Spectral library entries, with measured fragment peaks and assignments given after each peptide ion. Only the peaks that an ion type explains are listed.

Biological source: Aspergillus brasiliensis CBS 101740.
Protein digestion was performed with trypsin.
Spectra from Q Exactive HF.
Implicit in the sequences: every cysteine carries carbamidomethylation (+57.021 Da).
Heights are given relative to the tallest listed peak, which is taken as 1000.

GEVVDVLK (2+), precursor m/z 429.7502
- 72.081 1000 <imm. V>
- 84.081 33 <imm. K-NH3>
- 86.097 203 <imm. L/I>
- 129.102 192 <y1-H2O>
- 130.086 52 <y1-NH3>
- 147.112 134 <y1>
- 201.123 79 <internal EV-CO>
- 215.102 18 <internal VD>
- 229.118 70 <internal EV>
- 242.185 24 <y2-H2O>
- 258.145 19 <a3>
- 260.196 270 <y2>
- 286.139 100 <b3>
- 328.186 70 <internal EVV>
- 357.211 45 <a4>
- 385.207 32 <b4>
- 443.211 42 <internal EVVD>
- 474.290 73 <y4>
- 500.235 58 <b5>
Confidence in the match: 0.85
Close rivals: GVEVDVLK 0.10